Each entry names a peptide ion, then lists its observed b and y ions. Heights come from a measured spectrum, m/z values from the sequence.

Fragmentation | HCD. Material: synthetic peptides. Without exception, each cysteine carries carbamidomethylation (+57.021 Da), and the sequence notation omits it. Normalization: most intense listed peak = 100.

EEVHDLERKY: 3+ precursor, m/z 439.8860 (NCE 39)
182.081: 27 [y1],
233.642: 8 [y3++],
259.092: 9 [b2],
310.176: 16 [y2],
354.706: 11 [y5++],
358.161: 3 [b3],
412.219: 9 [y6++],
466.277: 31 [y3],
480.749: 86 [y7++],
495.220: 7 [b4],
504.741: 8 [b8++],
530.283: 7 [y8++],
568.788: 11 [b9++],
595.320: 55 [y4],
708.404: 62 [y5],
823.431: 100 [y6],
960.490: 9 [y7]

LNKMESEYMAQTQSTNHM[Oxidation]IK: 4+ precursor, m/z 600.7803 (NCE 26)
147.113: 5 [y1],
228.134: 5 [b2],
260.197: 1 [y2],
407.232: 1 [y3],
416.697: 9 [b7++],
423.711: 2 [y7++],
425.543: 1 [y11+++],
469.224: 8 [y12+++],
487.270: 2 [b4],
487.740: 2 [y8++],
498.229: 12 [b8++],
523.578: 10 [y13+++],
538.264: 20 [y9++],
563.749: 5 [b9++],
602.293: 26 [y10++],
616.312: 7 [b5],
637.812: 100 [y11++],
658.334: 3 [y5],
703.332: 68 [y12++],
703.344: 68 [b6],
724.996: 9 [y18+++],
759.382: 2 [y6],
763.010: 15 [y19+++],
784.863: 34 [y13++],
832.387: 23 [b7],
846.414: 9 [y7],
849.385: 7 [y14++],
892.901: 2 [y15++],
957.422: 2 [y16++],
974.472: 3 [y8],
995.450: 17 [b8],
1022.942: 5 [y17++],
1075.520: 6 [y9]

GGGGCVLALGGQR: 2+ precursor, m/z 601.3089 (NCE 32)
115.050: 2 [b2],
172.072: 2 [b3],
175.119: 7 [y1],
229.093: 8 [b4],
303.178: 1 [y2],
360.199: 7 [y3],
389.124: 11 [b5],
417.220: 49 [y4],
488.192: 9 [b6],
530.305: 39 [y5],
601.342: 90 [y6],
672.313: 4 [b8],
714.426: 100 [y7],
785.397: 1 [b9],
813.494: 39 [y8],
973.525: 9 [y9],
1030.546: 2 [y10],
1087.568: 1 [y11]

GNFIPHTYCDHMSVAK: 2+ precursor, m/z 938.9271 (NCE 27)
172.072: 9 [b2],
319.140: 63 [b3],
432.224: 9 [b4],
671.785: 5 [b11++],
672.350: 7 [y6],
674.792: 5 [y11++],
723.319: 100 [y12++],
779.861: 6 [y13++],
830.356: 8 [b14++],
865.874: 11 [b15++],
1205.504: 6 [b10],
1211.518: 11 [y10],
1348.577: 9 [y11],
1445.630: 75 [y12]

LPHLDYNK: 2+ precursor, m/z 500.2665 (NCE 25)
147.113: 4 [y1],
211.144: 5 [b2],
261.156: 1 [y2],
348.203: 4 [b3],
395.198: 100 [y6++],
424.219: 5 [y3],
443.725: 47 [y7++],
461.287: 1 [b4],
539.246: 5 [y4],
576.314: 3 [b5],
652.330: 9 [y5],
739.377: 1 [b6],
789.389: 16 [y6],
853.420: 3 [b7],
886.442: 5 [y7]

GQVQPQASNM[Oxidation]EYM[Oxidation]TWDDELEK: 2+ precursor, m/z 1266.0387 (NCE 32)
147.113: 9 [y1],
186.087: 100 [b2],
276.155: 11 [y2],
285.156: 50 [b3],
389.239: 13 [y3],
413.214: 9 [b4],
510.267: 3 [b5],
518.282: 13 [y4],
633.309: 18 [y5],
638.326: 3 [b6],
709.363: 5 [b7],
748.336: 21 [y6],
796.395: 2 [b8],
934.415: 16 [y7],
1011.409: 2 [y16++],
1035.463: 18 [y8],
1059.935: 18 [y17++],
1182.498: 9 [y9],
1345.562: 6 [y10],
1349.579: 1 [b12],
1474.604: 5 [y11],
1621.640: 2 [y12],
1822.715: 4 [y14],
1893.752: 1 [y15]

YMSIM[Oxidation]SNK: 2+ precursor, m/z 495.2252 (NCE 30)
147.113: 3 [y1],
261.156: 4 [y2],
295.111: 13 [b2],
348.188: 9 [y3],
382.143: 4 [b3],
413.694: 2 [y7++],
495.223: 20 [y4],
495.227: 20 [b4],
608.307: 9 [y5],
642.263: 1 [b5],
695.339: 100 [y6],
826.380: 26 [y7]

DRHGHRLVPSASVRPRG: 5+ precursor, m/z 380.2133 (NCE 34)
156.077: 1 [b4+++],
165.100: 1 [y3++],
205.101: 15 [b3++],
232.140: 1 [y2],
233.611: 2 [b4++],
243.151: 1 [y4++],
253.797: 32 [b6+++],
272.135: 11 [b2],
291.491: 16 [b7+++],
292.685: 4 [y5++],
302.141: 2 [b5++],
309.510: 18 [y9+++],
324.514: 11 [b8+++],
329.193: 17 [y3],
336.201: 17 [y6++],
356.865: 1 [b9+++],
371.720: 29 [y7++],
380.191: 64 [b6++],
385.876: 1 [b10+++],
409.194: 3 [b3],
415.236: 94 [y8++],
432.262: 3 [y12+++],
436.734: 28 [b7++],
463.762: 100 [y9++],
466.216: 3 [b4],
477.948: 10 [y13+++],
485.294: 1 [y4],
486.268: 37 [b8++],
496.955: 13 [y14+++],
513.296: 2 [y10++],
578.310: 3 [b10++],
603.275: 2 [b5],
613.829: 1 [b11++],
671.395: 1 [y6],
813.458: 3 [y15++],
829.464: 2 [y8]

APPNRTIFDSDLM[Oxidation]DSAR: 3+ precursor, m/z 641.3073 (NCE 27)
169.097: 12 [b2],
175.119: 1 [y1],
298.129: 1 [y5++],
333.188: 3 [y3],
354.671: 2 [y6++],
375.716: 2 [b7++],
448.215: 3 [y4],
449.251: 2 [b8++],
455.700: 1 [y8++],
506.764: 2 [b9++],
536.294: 1 [b5],
550.280: 1 [b10++],
586.748: 1 [y10++],
595.250: 7 [y5],
607.794: 3 [b11++],
664.336: 1 [b12++],
708.334: 5 [y6],
737.853: 1 [b13++],
750.426: 4 [b7],
795.367: 2 [b14++],
823.361: 3 [y7],
828.886: 1 [y14++],
877.412: 100 [y15++],
897.494: 1 [b8],
910.393: 6 [y8],
925.939: 4 [y16++],
1012.521: 2 [b9],
1025.420: 4 [y9],
1172.489: 3 [y10],
1214.580: 2 [b11]

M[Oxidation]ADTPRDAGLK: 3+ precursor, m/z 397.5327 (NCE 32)
147.113: 100 [y1],
159.113: 2 [y3++],
219.080: 5 [b2],
260.197: 13 [y2],
317.218: 11 [y3],
330.195: 5 [y6++],
334.107: 1 [b3],
378.722: 61 [y7++],
388.255: 41 [y4],
429.246: 47 [y8++],
486.759: 29 [y9++],
503.282: 11 [y5],
522.278: 24 [y10++],
659.383: 1 [y6],
756.436: 12 [y7],
857.484: 2 [y8],
931.394: 4 [b9]

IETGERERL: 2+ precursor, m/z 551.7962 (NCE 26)
243.134: 5 [b2],
287.177: 4 [y4++],
288.203: 4 [y2],
344.182: 1 [b3],
380.209: 1 [y6++],
417.246: 1 [y3],
430.733: 27 [y7++],
486.249: 8 [b8++],
495.254: 100 [y8++],
573.347: 2 [y4],
686.347: 1 [b6],
815.389: 4 [b7]

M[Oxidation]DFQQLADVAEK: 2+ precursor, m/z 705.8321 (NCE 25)
147.113: 19 [y1],
263.070: 83 [b2],
276.155: 19 [y2],
347.193: 61 [y3],
373.208: 1 [y7++],
410.138: 86 [b3],
437.237: 1 [y8++],
446.261: 29 [y4],
501.267: 4 [y9++],
538.197: 40 [b4],
561.288: 46 [y5],
574.801: 14 [y10++],
632.314: 100 [y11++],
632.325: 100 [y6],
666.255: 29 [b5],
745.409: 83 [y7],
779.339: 22 [b6],
850.376: 10 [b7],
873.468: 77 [y8],
965.403: 11 [b8],
1001.526: 62 [y9],
1064.472: 11 [b9],
1135.509: 5 [b10],
1148.595: 40 [y10],
1263.622: 10 [y11]

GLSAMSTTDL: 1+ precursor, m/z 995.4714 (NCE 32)
171.113: 40 [b2],
247.129: 44 [y2],
258.145: 69 [b3],
329.182: 100 [b4],
348.177: 53 [y3],
449.224: 17 [y4],
460.222: 60 [b5],
547.254: 35 [b6],
648.302: 11 [b7],
667.297: 21 [y6]